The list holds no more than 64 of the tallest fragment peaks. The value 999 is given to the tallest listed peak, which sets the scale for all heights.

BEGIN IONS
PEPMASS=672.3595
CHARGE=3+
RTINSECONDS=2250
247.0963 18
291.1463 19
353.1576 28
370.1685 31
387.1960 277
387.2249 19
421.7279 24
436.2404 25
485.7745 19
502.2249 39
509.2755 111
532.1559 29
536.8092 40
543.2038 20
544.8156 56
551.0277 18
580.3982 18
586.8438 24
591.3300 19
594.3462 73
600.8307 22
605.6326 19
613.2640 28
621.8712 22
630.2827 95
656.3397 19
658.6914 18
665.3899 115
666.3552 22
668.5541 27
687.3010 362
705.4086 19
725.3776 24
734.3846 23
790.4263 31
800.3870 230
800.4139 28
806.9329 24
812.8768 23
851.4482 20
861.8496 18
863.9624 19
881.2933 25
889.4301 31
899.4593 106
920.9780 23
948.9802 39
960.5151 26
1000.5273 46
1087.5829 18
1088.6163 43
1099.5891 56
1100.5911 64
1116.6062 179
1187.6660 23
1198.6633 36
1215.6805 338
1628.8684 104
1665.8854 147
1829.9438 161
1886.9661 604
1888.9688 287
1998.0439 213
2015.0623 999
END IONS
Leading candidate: KGYSIRPGGTVVLGQDPDR 99%
Mods: none; Calculated monoisotopic mass: 2014.0596 Da; Error: -1.4 ppm; Matched intensity: 69%; Order not shown by the fragments: Y3-S4, I5-R6, P7-T10, P17-D18
Identified fragments: y3-NH3 370.1685 | y3 387.1960 | b8-NH3++ 421.7279 | y4 502.2249 | b10++ 509.2755 | y5 630.2827 | p-H2O+++ 666.3552 | y6 687.3010 | b6 705.4086 | y14-NH3++ 725.3776 | y15++ 790.4263 | y7 800.3870 | y8 899.4593 | b18++ 920.9780 | b10-NH3 1000.5273 | a11 1088.6163 | b11 1116.6062 | b12-NH3 1198.6633 | b12 1215.6805 | b16 1628.8684 | y17 1829.9438 | y18 1886.9661 | p 2015.0623

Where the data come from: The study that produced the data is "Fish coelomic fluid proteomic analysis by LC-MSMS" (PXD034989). The protease used was trypsin. Data acquired on timsTOF Pro.